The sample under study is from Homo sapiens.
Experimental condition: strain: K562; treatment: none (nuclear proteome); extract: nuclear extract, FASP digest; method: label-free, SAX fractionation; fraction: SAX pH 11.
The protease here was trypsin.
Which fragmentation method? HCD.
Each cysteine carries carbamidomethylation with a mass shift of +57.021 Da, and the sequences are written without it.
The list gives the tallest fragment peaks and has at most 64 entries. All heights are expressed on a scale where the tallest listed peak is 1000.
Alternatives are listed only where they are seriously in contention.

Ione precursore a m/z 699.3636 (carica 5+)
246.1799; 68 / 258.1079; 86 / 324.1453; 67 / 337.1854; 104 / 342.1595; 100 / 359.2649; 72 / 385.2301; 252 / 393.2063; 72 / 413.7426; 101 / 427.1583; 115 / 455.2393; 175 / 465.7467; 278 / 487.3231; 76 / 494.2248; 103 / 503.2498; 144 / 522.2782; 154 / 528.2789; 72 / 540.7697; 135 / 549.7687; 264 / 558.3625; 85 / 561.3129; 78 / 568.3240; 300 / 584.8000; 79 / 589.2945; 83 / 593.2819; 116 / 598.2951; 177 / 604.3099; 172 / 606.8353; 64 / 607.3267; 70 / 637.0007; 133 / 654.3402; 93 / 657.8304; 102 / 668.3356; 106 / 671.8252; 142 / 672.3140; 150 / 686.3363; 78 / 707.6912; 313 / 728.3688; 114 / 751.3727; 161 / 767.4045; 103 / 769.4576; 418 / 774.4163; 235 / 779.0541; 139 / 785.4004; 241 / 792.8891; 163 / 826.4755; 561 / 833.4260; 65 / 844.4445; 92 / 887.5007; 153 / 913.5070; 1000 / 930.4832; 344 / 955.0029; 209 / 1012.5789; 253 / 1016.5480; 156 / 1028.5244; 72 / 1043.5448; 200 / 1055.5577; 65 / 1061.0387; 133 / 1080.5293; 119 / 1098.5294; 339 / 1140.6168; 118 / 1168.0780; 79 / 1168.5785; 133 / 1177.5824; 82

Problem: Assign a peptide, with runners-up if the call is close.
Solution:
1. VPVHQHSPSEPFLEKPVPDMTQVSGPNAQLVK, very high

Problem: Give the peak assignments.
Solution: [(246.1799, "y(2) +VK"), (359.2649, "y(3) +L"), (487.3231, "y(4) +Q"), (558.3625, "y(5) +A"), (769.4576, "y(7) +PN"), (385.2301, "y(7)²⁺"), (826.4755, "y(8) +G"), (413.7426, "y(8)²⁺"), (913.5070, "y(9) +S"), (1012.5789, "y(10) +V"), (1140.6168, "y(11) +Q"), (561.3129, "b(5)"), (785.4004, "b(7) +HS"), (393.2063, "b(7)²⁺"), (1098.5294, "b(10) +PSE"), (549.7687, "b(10)²⁺"), (598.2951, "b(11)²⁺ +P"), (671.8252, "b(12)²⁺ +F"), (728.3688, "b(13)²⁺ +L"), (792.8891, "b(14)²⁺ +E"), (955.0029, "b(17)²⁺ +KPV"), (637.0007, "b(17)³⁺"), (1061.0387, "b(19)²⁺ +PD"), (707.6912, "b(19)³⁺"), (751.3727, "b(20)³⁺ +M"), (833.4260, "y(16)-H2O²⁺"), (767.4045, "b(7)-H2O"), (1080.5293, "b(10)-H2O"), (540.7697, "b(10)-H2O²⁺"), (1177.5824, "b(11)-H2O"), (589.2945, "b(11)-H2O²⁺"), (1168.0780, "b(21)-H2O²⁺"), (1168.5785, "b(21)-NH3²⁺"), (686.3363, "int PVHQHS")]

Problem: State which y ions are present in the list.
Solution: y2, y3, y4, y5, y7, y8, y9, y10 and y11.

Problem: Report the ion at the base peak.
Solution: Assignment for m/z 913.5070: y(9), i.e. the last 9 residues (SGPNAQLVK), charge 1+.